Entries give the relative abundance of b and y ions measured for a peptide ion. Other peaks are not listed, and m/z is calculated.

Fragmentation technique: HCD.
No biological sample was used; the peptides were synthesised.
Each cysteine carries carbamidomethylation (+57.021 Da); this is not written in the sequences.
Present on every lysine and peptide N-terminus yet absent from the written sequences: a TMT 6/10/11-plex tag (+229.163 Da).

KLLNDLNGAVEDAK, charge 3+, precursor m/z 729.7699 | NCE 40
294.218	7	b(1)^2+
350.760	8	b(2)^2+
376.276	15	y(1)
407.302	8	b(3)^2+
447.313	37	y(2)
464.323	10	b(4)^2+
521.837	100	b(5)^2+
562.340	17	y(3)
578.379	11	b(6)^2+
587.428	8	b(1)
635.400	20	b(7)^2+
663.911	25	b(8)^2+
691.382	21	y(4)
699.429	8	b(9)^2+
700.512	4	b(2)
748.964	1	b(10)^2+
790.451	12	y(5)
813.596	2	b(3)
861.488	4	y(6)
918.509	7	y(7)
927.639	3	b(4)
1032.552	5	y(8)
1042.666	10	b(5)
1145.636	2	y(9)
1155.750	1	b(6)
1269.793	2	b(7)
1326.815	1	b(8)

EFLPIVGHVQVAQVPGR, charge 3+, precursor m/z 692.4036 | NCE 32
175.119	8	y(1)
232.140	1	y(2)
329.193	25	y(3)
359.213	10	b(1)
428.262	8	y(4)
506.281	9	b(2)
545.809	21	y(10)^2+
556.320	11	y(5)
561.829	65	b(8)^2+
574.320	13	y(11)^2+
611.363	40	b(9)^2+
619.365	50	b(3)
623.854	7	y(12)^2+
627.357	41	y(6)
675.393	45	b(10)^2+
680.396	1	y(13)^2+
716.418	7	b(4)
724.927	19	b(11)^2+
726.426	38	y(7)
728.923	10	y(14)^2+
760.445	13	b(12)^2+
785.465	2	y(15)^2+
824.475	16	b(13)^2+
829.502	37	b(5)
854.484	100	y(8)
858.999	2	y(16)^2+
874.009	9	b(14)^2+
928.570	26	b(6)
953.553	52	y(9)
985.592	69	b(7)
1090.612	6	y(10)
1122.651	3	b(8)
1147.633	17	y(11)
1221.719	2	b(9)
1246.702	5	y(12)
1456.838	2	y(14)

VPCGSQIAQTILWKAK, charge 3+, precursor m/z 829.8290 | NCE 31
329.239	60	b(1)
376.276	30	y(1)
447.313	10	y(2)
990.650	20	y(4)
1080.124	100	y(15)^2+
1103.734	10	y(5)

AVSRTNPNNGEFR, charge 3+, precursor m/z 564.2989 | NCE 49
175.119	100	y(1)
301.207	63	b(1)
322.187	98	y(2)
372.732	3	b(5)^2+
400.276	48	b(2)
417.199	3	y(7)^2+
429.753	24	b(6)^2+
451.230	3	y(3)
474.220	1	y(8)^2+
478.280	2	b(7)^2+
487.308	24	b(3)
508.251	12	y(4)
535.301	12	b(8)^2+
592.323	9	b(9)^2+
620.833	7	b(10)^2+
622.294	15	y(5)
685.355	2	b(11)^2+
736.337	13	y(6)
744.457	3	b(5)
833.390	23	y(7)
858.500	2	b(6)
947.433	4	y(8)
1048.481	6	y(9)

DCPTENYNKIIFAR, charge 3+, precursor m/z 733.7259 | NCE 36
175.119	95	y(1)
246.156	16	y(2)
345.197	100	b(1)
393.224	21	y(3)
488.829	2	y(6)^2+
505.228	75	b(2)
506.309	20	y(4)
545.850	2	y(7)^2+
619.393	13	y(5)
627.382	3	y(8)^2+
684.404	4	y(9)^2+
703.328	20	b(4)

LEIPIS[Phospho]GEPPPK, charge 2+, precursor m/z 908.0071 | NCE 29
343.254	12	b(1)
376.276	27	y(1)
472.297	46	b(2)
473.328	21	y(2)
570.381	17	y(3)
585.381	77	b(3)
667.434	100	y(4)
682.434	3	b(4)
795.518	5	b(5)
796.477	2	y(5)
853.498	12	y(6)
1148.580	11	b(8)

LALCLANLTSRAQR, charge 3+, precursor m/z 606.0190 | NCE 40
175.119	71	y(1)
265.662	3	y(4)^2+
303.178	8	y(2)
309.178	5	y(5)^2+
343.254	37	b(1)
359.701	4	y(6)^2+
374.215	19	y(3)
414.291	66	b(2)
416.243	6	y(7)^2+
473.265	5	y(8)^2+
508.783	6	y(9)^2+
527.375	92	b(3)
530.316	2	y(4)
565.325	7	y(10)^2+
617.348	5	y(5)
645.341	12	y(11)^2+
687.406	100	b(4)
701.883	13	y(12)^2+
718.395	8	y(6)
721.921	8	b(11)^2+
737.401	30	y(13)^2+
757.440	3	b(12)^2+
800.490	32	b(5)
821.469	16	b(13)^2+
831.480	39	y(7)
871.527	23	b(6)
945.522	7	y(8)
985.570	16	b(7)
1016.560	7	y(9)
1098.654	2	b(8)
1129.644	3	y(10)
1289.674	4	y(11)

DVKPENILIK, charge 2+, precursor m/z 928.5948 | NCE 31
345.197	13	b(1)
376.276	73	y(1)
444.266	9	b(2)
489.360	22	y(2)
684.419	22	b(8)^2+
706.966	9	y(8)^2+
740.961	27	b(9)^2+
756.500	100	y(9)^2+
801.523	53	b(3)
829.571	12	y(5)
1027.619	7	b(5)
1055.666	68	y(7)
1141.662	7	b(6)
1254.746	17	b(7)
1367.830	19	b(8)
1480.914	22	b(9)
1511.993	7	y(9)

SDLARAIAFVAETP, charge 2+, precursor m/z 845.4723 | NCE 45
116.071	100	y(1)
217.118	29	y(2)
317.202	12	b(1)
432.229	70	b(2)
478.790	19	b(7)^2+
514.309	48	b(8)^2+
545.313	38	b(3)
587.843	66	b(9)^2+
616.350	29	b(4)
637.377	31	b(10)^2+
672.896	16	b(11)^2+
737.417	9	b(12)^2+
772.451	10	b(5)
843.489	4	b(6)
956.573	6	b(7)
1027.610	11	b(8)
1174.678	13	b(9)
1273.747	3	b(10)

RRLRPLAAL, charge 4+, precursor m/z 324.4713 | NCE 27
132.102	17	y(1)
203.139	2	y(2)
271.690	1	b(2)^2+
303.542	2	b(5)^3+
341.236	25	b(6)^3+
364.915	100	b(7)^3+
386.271	1	b(1)
388.594	93	b(8)^3+
406.282	1	b(4)^2+
454.809	2	b(5)^2+
511.351	12	b(6)^2+
546.869	46	b(7)^2+

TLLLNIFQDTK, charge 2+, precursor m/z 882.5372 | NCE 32
331.218	34	b(1)
376.276	22	y(1)
444.302	52	b(2)
477.323	100	y(2)
557.386	69	b(3)
592.350	21	y(3)
670.470	45	b(4)
720.409	20	y(4)
784.513	44	b(5)
867.477	45	y(5)
897.597	29	b(6)
980.561	14	y(6)
1044.666	10	b(7)
1094.604	30	y(7)
1172.724	6	b(8)
1207.688	23	y(8)
1287.751	24	b(9)
1320.772	13	y(9)
1388.799	3	b(10)
1433.857	8	y(10)

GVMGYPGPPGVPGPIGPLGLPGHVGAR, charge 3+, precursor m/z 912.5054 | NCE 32
175.119	3	y(1)
303.178	5	y(3)
347.193	3	y(7)^2+
386.260	4	b(2)
402.246	3	y(4)
517.301	4	b(3)
537.314	5	y(11)^2+
539.305	2	y(5)
565.825	9	y(12)^2+
574.322	14	b(4)
596.326	2	y(6)
670.893	17	y(14)^2+
693.379	43	y(7)
699.404	6	y(15)^2+
737.385	97	b(5)
747.931	100	y(16)^2+
797.465	2	y(17)^2+
806.463	5	y(8)
834.438	3	b(6)
863.485	14	y(9)
874.502	1	y(19)^2+
891.460	53	b(7)
923.028	8	y(20)^2+
976.569	2	y(10)
988.512	2	b(8)
1000.065	2	y(22)^2+
1073.621	24	y(11)
1130.643	26	y(12)
1142.587	12	b(10)
1241.655	41	b(11)
1340.780	3	y(14)
1395.729	3	b(13)
1397.801	4	y(15)
1494.854	31	y(16)
1747.997	1	y(19)

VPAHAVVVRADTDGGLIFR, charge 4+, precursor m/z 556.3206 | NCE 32
175.119	8	y(1)
317.697	100	b(4)^2+
322.187	5	y(2)
329.239	13	b(1)
353.216	55	b(5)^2+
402.750	13	b(6)^2+
426.291	2	b(2)
435.271	6	y(3)
448.936	16	b(11)^3+
452.284	4	b(7)^2+
497.328	89	b(3)
520.961	8	b(13)^3+
539.969	2	b(14)^3+
548.355	2	y(4)
558.976	5	b(15)^3+
575.985	17	y(16)^3+
605.377	2	y(5)
610.823	1	y(11)^2+
632.015	6	y(18)^3+
634.387	4	b(4)
660.357	11	y(12)^2+
662.398	18	y(6)
709.891	39	y(13)^2+
759.425	64	y(14)^2+
777.425	2	y(7)
780.938	1	b(13)^2+
794.944	82	y(15)^2+
837.960	6	b(15)^2+
863.473	2	y(16)^2+
878.473	7	y(8)
894.502	3	b(16)^2+
1064.537	1	y(10)

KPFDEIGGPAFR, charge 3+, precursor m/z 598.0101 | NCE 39
175.119	39	y(1)
245.642	2	y(4)^2+
294.218	41	b(1)^2+
322.187	4	y(2)
342.744	3	b(2)^2+
393.224	2	y(3)
416.278	7	b(3)^2+
473.792	100	b(4)^2+
490.277	7	y(4)
538.313	51	b(5)^2+
547.299	8	y(5)
587.428	21	b(1)
594.855	13	b(6)^2+
603.301	2	y(11)^2+
604.320	39	y(6)
623.366	15	b(7)^2+
651.877	51	b(8)^2+
700.403	7	b(9)^2+
717.404	20	y(7)
735.922	11	b(10)^2+
809.456	4	b(11)^2+
846.447	33	y(8)
946.576	2	b(4)
961.474	9	y(9)
1075.619	2	b(5)
1108.542	4	y(10)
1205.595	35	y(11)
1302.746	2	b(8)